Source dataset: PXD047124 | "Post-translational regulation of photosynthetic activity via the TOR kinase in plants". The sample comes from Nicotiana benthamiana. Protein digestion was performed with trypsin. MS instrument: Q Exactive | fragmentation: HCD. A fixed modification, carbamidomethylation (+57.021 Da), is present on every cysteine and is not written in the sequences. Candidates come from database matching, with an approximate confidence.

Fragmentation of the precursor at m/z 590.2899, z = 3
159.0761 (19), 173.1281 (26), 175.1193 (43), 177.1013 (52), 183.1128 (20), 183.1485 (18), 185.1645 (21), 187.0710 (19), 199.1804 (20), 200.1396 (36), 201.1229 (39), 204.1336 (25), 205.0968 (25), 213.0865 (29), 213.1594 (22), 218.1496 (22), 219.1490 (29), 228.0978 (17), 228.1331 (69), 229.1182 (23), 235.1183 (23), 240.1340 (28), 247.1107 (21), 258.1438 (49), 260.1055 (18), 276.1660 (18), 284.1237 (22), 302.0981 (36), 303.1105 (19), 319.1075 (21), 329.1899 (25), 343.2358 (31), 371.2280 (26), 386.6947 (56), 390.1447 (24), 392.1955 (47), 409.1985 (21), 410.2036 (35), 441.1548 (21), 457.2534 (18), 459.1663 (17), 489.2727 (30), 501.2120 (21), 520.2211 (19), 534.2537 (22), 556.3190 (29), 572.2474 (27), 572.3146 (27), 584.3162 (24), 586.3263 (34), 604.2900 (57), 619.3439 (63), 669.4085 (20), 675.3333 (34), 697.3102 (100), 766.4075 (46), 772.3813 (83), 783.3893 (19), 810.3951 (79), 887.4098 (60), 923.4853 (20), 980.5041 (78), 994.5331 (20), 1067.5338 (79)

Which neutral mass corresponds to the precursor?
Evaluating 3 × (m/z − 1.00728) gives 1767.848 Da.

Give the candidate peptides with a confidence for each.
{"GFGFVQFVDPADAAEAK": "very strong, 99%"}

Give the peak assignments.
218.1496 is y2 | 604.2900 is y6 | 675.3333 is y7 | 772.3813 is y8 | 386.6947 is y8 2+ | 887.4098 is y9 | 205.0968 is b2 | 783.3893 is b7 | 200.1396 is y2-H2O | 201.1229 is y2-NH3 | 177.1013 is a2 | 284.1237 is DPA internal

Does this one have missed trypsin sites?
Zero missed sites.

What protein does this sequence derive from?
Serine/arginine-rich SC35-like splicing factor SCL33 (LOC104227823, A0A1U7WII2, Nicotiana sylvestris), residues 79 to 95; it is shared, with other genes numbering 2.